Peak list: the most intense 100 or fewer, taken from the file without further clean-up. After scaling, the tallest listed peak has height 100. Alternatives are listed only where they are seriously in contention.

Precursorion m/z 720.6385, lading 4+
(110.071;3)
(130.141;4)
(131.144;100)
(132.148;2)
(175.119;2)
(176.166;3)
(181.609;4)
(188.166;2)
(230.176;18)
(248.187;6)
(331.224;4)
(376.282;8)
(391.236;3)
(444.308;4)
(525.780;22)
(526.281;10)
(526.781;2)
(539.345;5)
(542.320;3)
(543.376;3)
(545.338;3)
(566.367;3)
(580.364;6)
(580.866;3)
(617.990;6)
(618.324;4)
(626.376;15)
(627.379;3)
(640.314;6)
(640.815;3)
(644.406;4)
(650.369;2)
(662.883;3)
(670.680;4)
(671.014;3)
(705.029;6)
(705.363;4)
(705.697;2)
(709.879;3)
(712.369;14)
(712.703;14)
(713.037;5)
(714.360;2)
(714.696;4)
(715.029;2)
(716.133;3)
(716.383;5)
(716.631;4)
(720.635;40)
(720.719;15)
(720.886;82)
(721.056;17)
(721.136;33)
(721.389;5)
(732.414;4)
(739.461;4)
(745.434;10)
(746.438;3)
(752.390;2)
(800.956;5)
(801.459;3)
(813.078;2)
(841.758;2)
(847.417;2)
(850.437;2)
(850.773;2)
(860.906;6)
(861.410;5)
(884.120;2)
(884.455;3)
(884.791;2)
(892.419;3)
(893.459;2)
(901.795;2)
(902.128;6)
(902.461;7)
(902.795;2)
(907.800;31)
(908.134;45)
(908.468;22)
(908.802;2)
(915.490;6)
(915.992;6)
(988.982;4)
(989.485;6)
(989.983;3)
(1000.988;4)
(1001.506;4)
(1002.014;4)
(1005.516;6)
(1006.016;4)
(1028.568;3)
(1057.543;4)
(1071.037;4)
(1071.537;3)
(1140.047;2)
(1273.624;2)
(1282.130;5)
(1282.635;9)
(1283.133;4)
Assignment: (+229.16)-TIVSDGK(+229.16)PQTDNDTGMISYK(+229.16) with a sodium ion in place of a proton (+21.982 Da); the site is not settled
Confidence in the match: 0.90
Also possible: none found
From protein: Uncharacterized lipoprotein YgdI (ygdI, P65292); Location: 34-53; Protein's organism: Escherichia coli
Labelled peaks:
131.144	reporter ion
720.886	precursor++++ 13C
720.635	precursor++++
721.136	precursor++++ 13C2
626.376	y3+
712.703	y15+++ 13C
712.369	y15+++
745.434	b5+
376.282	y1+
860.906	y13++
640.314	y9++
1005.516	b15++
580.364	b7++
539.345	y2+
721.389	precursor++++ 13C3
716.383	precursor-NH3++++
713.037	y15+++ 13C2
800.956	b11++
861.410	y13++ 13C
331.224	b1+
716.631	precursor-NH3++++ 13C
739.461	y4+
444.308	b2+
1006.016	b15++ 13C
1071.037	b16++
130.141	reporter ion
801.459	b11++ 13C
1071.537	b16++ 13C
716.133	precursor-H2O++++
1028.568	y7+
640.815	y9++ 13C
543.376	b3+
627.379	y3+ 13C
746.438	b5+ 13C
580.866	b7++ 13C
850.773	y19+++ 13C
850.437	y19+++
132.148	reporter ion 13C

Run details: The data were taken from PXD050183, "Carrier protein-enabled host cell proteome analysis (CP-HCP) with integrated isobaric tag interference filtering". The analysed material came from Escherichia coli. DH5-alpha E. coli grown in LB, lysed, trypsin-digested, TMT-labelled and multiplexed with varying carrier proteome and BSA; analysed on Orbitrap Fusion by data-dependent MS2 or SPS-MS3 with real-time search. Enzymatic digestion was performed using trypsin. These are HCD spectra acquired on Orbitrap Fusion.